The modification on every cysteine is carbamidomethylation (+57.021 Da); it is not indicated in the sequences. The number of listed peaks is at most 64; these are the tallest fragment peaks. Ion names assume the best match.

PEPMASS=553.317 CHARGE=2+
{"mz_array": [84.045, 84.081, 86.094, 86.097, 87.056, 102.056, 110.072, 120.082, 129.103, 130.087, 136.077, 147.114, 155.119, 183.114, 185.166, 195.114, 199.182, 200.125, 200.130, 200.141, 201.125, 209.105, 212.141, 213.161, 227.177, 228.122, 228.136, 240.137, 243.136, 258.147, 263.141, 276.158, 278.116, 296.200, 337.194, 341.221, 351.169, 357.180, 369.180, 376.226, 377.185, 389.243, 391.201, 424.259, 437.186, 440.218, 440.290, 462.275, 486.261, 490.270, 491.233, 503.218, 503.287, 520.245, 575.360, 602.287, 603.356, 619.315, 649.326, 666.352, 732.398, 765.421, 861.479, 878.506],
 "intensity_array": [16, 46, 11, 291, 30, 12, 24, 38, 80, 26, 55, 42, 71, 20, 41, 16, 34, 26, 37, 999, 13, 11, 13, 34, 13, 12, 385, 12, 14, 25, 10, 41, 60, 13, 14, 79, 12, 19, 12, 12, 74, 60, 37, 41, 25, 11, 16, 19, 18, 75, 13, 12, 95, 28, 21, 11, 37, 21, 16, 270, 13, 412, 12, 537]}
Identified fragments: 84.045 (immonium Q-NH3) | 84.081 (immonium K-NH3) | 86.097 (immonium L/I) | 129.103 (y1-H2O) | 130.087 (y1-NH3) | 136.077 (immonium Y) | 147.114 (y1) | 185.166 (int. VL-CO) | 200.141 (a2) | 213.161 (int. VL) | 228.136 (b2) | 341.221 (int. QVL) | 357.180 (int. QN[Deamidated]L) | 376.226 (int. VLY) | 440.290 (b4) | 486.261 (y4-NH3) | 503.287 (y4) | 520.245 (int. LYQN[Deamidated]) | 575.360 (a5) | 603.356 (b5) | 649.326 (y5-NH3) | 666.352 (y5) | 861.479 (y7-NH3) | 878.506 (y7)
Candidates:
1. VQVLYQN[Deamidated]LK | possible
2. VQVLYQ[Deamidated]NLK | unlikely
3. VQLVYQ[Deamidated]NLK | unlikely
Measured neutral mass: 1104.619 Da

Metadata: The biological material was derived from Borreliella burgdorferi. Conditions of this sample: run type: fraction series; strain: B31-5A4; extract: total proteome, high pH reversed-phase fractionation; fraction: fraction 1.